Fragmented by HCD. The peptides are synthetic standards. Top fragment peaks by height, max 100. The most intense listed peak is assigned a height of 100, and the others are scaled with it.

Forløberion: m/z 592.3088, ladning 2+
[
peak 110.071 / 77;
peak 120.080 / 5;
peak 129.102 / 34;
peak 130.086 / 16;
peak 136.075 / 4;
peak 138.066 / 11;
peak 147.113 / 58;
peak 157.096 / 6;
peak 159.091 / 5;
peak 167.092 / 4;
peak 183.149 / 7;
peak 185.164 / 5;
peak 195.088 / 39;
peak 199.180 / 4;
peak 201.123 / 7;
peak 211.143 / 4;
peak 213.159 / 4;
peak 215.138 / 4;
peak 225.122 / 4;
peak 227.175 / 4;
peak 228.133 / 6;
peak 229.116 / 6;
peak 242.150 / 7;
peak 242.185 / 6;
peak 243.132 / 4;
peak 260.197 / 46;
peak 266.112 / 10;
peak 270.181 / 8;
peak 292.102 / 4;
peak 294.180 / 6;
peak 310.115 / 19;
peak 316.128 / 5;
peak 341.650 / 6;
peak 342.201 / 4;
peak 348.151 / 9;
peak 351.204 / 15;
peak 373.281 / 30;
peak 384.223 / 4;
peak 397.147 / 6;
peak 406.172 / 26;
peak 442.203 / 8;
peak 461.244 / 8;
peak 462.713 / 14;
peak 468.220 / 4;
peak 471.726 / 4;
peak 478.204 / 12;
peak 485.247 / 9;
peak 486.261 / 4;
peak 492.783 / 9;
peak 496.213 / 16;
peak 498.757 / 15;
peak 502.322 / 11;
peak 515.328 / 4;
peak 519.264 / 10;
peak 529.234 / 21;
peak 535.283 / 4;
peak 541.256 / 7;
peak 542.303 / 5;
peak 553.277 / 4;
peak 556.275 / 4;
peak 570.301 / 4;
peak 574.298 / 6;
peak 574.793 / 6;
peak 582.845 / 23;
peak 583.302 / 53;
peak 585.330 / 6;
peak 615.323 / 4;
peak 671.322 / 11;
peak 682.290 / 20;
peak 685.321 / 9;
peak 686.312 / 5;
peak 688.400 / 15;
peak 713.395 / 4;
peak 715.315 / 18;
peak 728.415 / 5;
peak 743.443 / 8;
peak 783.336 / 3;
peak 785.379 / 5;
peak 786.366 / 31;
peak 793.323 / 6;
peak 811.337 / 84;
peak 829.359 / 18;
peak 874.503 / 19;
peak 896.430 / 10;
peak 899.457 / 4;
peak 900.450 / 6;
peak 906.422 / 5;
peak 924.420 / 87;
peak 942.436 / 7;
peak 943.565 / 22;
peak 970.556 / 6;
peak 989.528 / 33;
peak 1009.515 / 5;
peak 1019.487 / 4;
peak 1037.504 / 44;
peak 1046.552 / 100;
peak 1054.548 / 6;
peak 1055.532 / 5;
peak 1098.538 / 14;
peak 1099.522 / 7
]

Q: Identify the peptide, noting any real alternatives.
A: HGDSVWELLK
Match confidence: 99%

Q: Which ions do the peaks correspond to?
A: {"imm. H": 110.071, "y1-H2O": 129.102, "y1-NH3": 130.086, "y1": 147.113, "imm. W": 159.091, "a2": 167.092, "b2": 195.088, "internal-LL-CO": 199.180, "internal-EL-CO": 215.138, "internal-EL-H2O": 225.122, "internal-LL": 227.175, "y2-H2O": 242.185, "internal-EL": 243.132, "y2": 260.197, "b3-H2O": 292.102, "b3": 310.115, "internal-WE": 316.128, "b6^2+": 341.650, "y3": 373.281, "b4": 397.147, "b7^2+": 406.172, "b8^2+": 462.713, "a5": 468.220, "b5-H2O": 478.204, "y8-H2O^2+": 486.261, "b5": 496.213, "y4": 502.322, "p-H2O^2+": 583.302, "b6": 682.290, "y5": 688.400, "a7": 783.336, "b7-H2O": 793.323, "b7": 811.337, "y7": 874.503, "a8": 896.430, "b8": 924.420, "y8": 989.528, "a9": 1009.515, "b9-H2O": 1019.487, "b9": 1037.504, "y9": 1046.552}

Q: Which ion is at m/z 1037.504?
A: Ion b9 is the peak at m/z 1037.504: the first 9 residues (HGDSVWELL), charge 1+.